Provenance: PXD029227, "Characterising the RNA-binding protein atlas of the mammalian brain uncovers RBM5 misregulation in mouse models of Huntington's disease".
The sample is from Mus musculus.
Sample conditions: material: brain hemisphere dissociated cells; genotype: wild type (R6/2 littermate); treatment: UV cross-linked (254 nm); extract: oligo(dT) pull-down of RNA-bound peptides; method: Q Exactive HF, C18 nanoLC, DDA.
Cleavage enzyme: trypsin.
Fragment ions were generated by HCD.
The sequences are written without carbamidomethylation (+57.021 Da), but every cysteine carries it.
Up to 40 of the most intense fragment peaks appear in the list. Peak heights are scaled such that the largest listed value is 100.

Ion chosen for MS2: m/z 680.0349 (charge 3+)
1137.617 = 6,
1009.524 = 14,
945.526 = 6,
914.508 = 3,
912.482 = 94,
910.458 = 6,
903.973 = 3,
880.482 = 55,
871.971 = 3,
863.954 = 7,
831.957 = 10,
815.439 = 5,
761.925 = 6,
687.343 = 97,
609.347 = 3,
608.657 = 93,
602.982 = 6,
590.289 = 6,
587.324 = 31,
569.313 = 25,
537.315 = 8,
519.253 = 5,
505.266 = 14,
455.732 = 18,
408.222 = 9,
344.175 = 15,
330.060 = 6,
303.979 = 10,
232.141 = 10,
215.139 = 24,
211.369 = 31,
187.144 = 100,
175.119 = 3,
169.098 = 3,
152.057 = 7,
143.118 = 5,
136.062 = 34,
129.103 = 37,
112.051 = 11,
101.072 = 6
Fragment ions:
  175.119 y1
  232.141 y2
  519.253 y5
  590.289 y6
  687.343 y7
  344.175 y7++
  815.439 y8
  408.222 y8++
  914.508 y9
  761.925 y14++
  863.954 y16++
  912.482 y17++
  608.657 y17+++
  215.139 b2
  903.973 b17++
  831.957 y16-CH4SO++
  880.482 y17-CH4SO++
  187.144 a2
  169.098 int PA
  101.072 immonium Q
Plausible peptides:
#1 TLPGM(+15.99)NRPIQVKPAASEGR 99%
Mods: oxidation on M5; Formula: C86H148N28O27S; Precursor mass error: +1.9 ppm; Matched intensity: 66%; Bond coverage: 10 of 18; Protein's organism: Mus musculus; Measured neutral mass: 2037.083 Da